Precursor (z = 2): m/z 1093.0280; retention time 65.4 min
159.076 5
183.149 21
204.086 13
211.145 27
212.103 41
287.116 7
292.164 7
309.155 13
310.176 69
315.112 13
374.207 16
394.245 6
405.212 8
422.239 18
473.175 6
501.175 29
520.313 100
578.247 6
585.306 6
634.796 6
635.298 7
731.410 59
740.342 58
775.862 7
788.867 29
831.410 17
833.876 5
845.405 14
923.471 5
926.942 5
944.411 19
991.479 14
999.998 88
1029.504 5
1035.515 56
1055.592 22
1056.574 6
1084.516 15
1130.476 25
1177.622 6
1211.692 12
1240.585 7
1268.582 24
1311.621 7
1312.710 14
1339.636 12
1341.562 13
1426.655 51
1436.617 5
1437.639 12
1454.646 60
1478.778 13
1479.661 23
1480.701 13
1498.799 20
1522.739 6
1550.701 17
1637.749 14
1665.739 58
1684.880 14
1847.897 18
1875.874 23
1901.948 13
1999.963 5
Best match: DAPGC(+57.02)GEWTRPNIPNPLYK
Certainty: 99%
Formula: C97H145N27O29S; Calculated monoisotopic mass: 2184.0422 Da; Mass error: -0.4 ppm; Backbone bonds with an ion: 11 of 18
Peak annotations:
y2 +YK: 310.176
y4 +PL: 520.313
y6 +PN: 731.410
y9 +PNI: 1055.592
y10 +R: 1211.692
y12 +WT: 1498.799
y14 +GE: 1684.880
y16 +GC(+57.02): 1901.948
y17^2+ +P: 999.998
y18^2+ +A: 1035.515
b5: 501.175
b10: 1130.476
b12 +PN: 1341.562
b13 +I: 1454.646
b15 +PN: 1665.739
b17 +PL: 1875.874
y2-H2O: 292.164
y17-NH3^2+: 991.479
b13-H2O: 1436.617
b13-NH3: 1437.639
a2: 159.076
a13: 1426.655
a15: 1637.749
a17: 1847.897
parent-NH3^2+: 1084.516
IP-CO internal: 183.149
IP internal: 211.145
PN internal: 212.103
PNP internal: 309.155
PGC(+57.02) internal: 315.112
PLY internal: 374.207
PNIP internal: 422.239
PNPLY internal: 585.306

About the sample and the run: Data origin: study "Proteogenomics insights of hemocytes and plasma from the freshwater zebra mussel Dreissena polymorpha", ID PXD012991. Species of origin: Dreissena polymorpha. For digestion, trypsin was used. What were the spectra measured on? Q Exactive.